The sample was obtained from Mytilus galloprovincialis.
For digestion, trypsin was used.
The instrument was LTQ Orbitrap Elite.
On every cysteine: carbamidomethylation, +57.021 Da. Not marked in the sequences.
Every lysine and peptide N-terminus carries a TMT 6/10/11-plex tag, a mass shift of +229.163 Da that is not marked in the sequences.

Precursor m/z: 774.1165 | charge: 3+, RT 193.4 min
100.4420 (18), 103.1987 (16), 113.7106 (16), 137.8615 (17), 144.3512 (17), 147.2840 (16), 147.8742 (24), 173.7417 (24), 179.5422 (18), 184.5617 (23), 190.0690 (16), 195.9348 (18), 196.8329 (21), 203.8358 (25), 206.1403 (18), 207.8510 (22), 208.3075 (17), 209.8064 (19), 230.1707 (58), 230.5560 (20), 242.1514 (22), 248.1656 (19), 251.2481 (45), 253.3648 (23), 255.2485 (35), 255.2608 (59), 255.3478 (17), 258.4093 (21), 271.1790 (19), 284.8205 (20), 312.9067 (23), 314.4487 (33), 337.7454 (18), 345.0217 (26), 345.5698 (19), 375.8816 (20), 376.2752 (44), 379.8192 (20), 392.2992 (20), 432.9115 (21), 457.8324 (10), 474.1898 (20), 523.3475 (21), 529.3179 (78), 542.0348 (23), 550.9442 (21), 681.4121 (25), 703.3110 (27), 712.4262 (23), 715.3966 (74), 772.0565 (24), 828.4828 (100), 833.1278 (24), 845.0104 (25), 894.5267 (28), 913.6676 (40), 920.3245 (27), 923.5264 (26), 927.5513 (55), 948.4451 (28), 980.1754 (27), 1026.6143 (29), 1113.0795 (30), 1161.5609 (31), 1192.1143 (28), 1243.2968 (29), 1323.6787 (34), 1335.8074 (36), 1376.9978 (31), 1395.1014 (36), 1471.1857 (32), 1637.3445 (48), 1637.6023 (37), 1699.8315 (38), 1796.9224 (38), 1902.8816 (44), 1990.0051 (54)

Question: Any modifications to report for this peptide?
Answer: Nope.

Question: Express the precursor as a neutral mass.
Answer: With 1.00728 as the proton mass, (m/z − 1.00728) × 3 = 2319.328 Da.

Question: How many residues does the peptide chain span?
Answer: 16 residues.

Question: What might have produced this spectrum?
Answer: ALDWLVLQQTEIGTFK
Confidence: 0.99

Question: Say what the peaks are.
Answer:
mz,ion
828.4828,b5
529.3179,b3
715.3966,b4
230.1707,intact tag
927.5513,b6
376.2752,y1
681.4121,y4
523.3475,y2

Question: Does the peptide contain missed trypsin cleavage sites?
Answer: No, none.

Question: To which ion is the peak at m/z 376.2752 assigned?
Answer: The peak at m/z 376.2752 is assigned to y1, which represents the last residue (K), charge 1+.

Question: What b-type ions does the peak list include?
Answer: b3, b4, b5 and b6.